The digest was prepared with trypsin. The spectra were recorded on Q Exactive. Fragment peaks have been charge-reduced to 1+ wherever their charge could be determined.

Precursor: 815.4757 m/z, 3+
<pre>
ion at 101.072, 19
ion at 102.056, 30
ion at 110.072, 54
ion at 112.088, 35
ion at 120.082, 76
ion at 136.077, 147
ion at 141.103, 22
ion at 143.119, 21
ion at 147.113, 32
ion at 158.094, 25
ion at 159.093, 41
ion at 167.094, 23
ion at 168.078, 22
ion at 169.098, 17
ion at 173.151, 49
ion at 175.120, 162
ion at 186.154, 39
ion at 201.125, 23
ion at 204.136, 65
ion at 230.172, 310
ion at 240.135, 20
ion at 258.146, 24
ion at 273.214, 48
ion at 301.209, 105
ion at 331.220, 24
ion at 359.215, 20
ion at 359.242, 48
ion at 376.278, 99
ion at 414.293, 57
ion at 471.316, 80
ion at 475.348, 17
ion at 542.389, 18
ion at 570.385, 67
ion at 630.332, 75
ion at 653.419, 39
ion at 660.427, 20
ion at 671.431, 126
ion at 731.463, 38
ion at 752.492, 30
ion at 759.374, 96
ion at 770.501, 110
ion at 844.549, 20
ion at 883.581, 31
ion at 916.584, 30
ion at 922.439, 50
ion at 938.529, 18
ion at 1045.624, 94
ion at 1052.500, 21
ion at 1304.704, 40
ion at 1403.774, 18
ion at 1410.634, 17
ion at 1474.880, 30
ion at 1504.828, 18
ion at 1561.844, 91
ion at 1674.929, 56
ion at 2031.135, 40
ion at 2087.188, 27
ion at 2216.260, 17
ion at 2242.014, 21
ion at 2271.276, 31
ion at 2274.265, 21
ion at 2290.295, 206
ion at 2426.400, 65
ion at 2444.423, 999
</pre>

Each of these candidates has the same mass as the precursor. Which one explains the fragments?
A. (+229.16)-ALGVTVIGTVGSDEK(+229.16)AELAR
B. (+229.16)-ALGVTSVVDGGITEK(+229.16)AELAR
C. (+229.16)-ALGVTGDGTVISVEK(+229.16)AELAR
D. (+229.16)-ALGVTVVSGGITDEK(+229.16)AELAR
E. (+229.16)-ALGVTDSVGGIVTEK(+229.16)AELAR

Answer: A ((+229.16)-ALGVTVIGTVGSDEK(+229.16)AELAR).

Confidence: almost certain, 99%
Labelled peaks: Imm-E at 102.056; Imm-R-NH3 at 112.088; y1-NH3 at 158.094; y1 at 175.120; whole tag at 230.172; int. GVT-H2O at 240.135; int. GVT at 258.146; a1 at 273.214; b1 at 301.209; y3 at 359.242; b2 at 414.293; b3 at 471.316; a4 at 542.389; b4 at 570.385; b5-H2O at 653.419; b5 at 671.431; b6-H2O at 752.492; b6 at 770.501; b7 at 883.581; y6 at 916.584; y7 at 1045.624; y10 at 1304.704; y11 at 1403.774; y12 at 1504.828; y13 at 1561.844; y14 at 1674.929; y18 at 2031.135; precursor at 2444.423